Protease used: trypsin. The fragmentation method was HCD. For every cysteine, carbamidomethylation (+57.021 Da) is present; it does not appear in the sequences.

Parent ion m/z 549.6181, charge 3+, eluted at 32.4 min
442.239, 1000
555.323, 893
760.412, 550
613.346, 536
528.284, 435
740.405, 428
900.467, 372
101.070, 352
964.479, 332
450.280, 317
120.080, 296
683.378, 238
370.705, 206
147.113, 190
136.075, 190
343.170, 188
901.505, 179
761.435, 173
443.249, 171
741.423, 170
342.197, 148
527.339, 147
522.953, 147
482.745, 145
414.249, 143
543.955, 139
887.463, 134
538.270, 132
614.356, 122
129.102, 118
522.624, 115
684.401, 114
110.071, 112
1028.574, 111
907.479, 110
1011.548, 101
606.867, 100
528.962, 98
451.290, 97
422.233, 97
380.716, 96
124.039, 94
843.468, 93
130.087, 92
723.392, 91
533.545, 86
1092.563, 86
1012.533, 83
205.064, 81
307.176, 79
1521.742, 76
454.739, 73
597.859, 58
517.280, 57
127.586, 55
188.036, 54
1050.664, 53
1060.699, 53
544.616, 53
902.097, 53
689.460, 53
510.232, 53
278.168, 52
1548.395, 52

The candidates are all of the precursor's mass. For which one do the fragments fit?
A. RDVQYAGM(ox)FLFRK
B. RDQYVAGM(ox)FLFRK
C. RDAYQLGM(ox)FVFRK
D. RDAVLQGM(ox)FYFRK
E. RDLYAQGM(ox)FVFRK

The peptide is RDAVLQGM(ox)FYFRK (D). Matched b and y ions per candidate: 2 for A, 2 for B, 6 for C, 16 for D and 5 for E.

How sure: 99%
Assigned peaks:
  101.07 immonium Q
  120.08 immonium F
  129.10 y1-H2O
  130.09 y1-NH3
  136.08 immonium Y
  147.11 y1
  205.06 internal-GM(ox)
  278.17 b5²⁺
  307.18 y4²⁺
  342.20 b6²⁺
  343.17 b3
  370.71 b7²⁺
  380.72 y5²⁺
  442.24 b4
  450.28 y3
  482.75 y7²⁺
  528.28 p-CH4SO³⁺
  555.32 b5
  613.35 y4
  683.38 b6
  740.41 b7
  760.41 y5
  900.47 y7-CH4SO
  964.48 y7